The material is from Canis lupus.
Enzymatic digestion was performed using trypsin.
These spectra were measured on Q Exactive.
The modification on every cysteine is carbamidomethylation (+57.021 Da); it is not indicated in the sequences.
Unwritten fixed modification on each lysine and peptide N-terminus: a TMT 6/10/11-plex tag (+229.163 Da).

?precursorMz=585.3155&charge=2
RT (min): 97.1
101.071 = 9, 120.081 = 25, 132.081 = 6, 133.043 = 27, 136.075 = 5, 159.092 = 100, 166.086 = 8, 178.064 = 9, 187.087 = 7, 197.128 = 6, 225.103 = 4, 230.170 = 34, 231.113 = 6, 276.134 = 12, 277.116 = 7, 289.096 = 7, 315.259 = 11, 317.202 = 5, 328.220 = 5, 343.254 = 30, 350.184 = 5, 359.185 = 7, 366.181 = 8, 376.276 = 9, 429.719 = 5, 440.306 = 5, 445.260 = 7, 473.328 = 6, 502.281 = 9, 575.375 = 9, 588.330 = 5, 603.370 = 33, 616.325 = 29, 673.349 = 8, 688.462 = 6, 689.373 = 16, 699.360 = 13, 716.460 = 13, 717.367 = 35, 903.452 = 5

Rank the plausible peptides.
LPYICQF
How sure: 95%
Runners-up: none

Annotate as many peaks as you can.
230.170 (cleaved tag) | 603.370 (b3) | 343.254 (b1) | 133.043 (C(cam) immonium) | 120.081 (F immonium) | 716.460 (b4) | 276.134 (y2-H2O) | 315.259 (a1) | 101.071 (Q immonium) | 575.375 (a3) | 166.086 (y1) | 277.116 (y2-NH3) | 688.462 (a4) | 440.306 (b2) | 136.075 (Y immonium)